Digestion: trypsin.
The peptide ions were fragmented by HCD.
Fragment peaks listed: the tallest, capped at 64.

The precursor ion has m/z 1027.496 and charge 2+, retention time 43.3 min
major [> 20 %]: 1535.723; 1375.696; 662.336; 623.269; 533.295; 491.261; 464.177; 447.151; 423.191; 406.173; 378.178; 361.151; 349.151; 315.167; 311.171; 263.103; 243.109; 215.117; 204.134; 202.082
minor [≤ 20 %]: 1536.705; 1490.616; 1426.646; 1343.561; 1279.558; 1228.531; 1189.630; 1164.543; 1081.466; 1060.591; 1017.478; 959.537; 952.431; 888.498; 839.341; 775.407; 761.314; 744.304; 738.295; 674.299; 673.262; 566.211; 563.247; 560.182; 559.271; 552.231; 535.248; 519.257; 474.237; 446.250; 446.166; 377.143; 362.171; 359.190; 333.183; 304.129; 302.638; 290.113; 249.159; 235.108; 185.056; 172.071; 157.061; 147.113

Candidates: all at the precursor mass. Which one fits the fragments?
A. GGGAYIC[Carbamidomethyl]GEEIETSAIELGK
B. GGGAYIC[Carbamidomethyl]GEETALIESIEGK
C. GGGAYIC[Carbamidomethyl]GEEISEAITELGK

B, sequence GGGAYIC[Carbamidomethyl]GEETALIESIEGK. Matches among the b and y ions: 10 for A, 15 for B and 10 for C.

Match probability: 0.99
Peak assignments: 378.178 = a5; 406.173 = b5; 243.109 = b4; 662.336 = y6; 491.261 = a6; 1535.723 = y14; 533.295 = y5; 349.151 = int GGAY; 1375.696 = y13; 204.134 = y2; 315.167 = y3-H2O; 888.498 = y8; 1060.591 = y10; 1279.558 = b13; 147.113 = y1; 1189.630 = y11; 172.071 = b3; 959.537 = y9; 519.257 = b6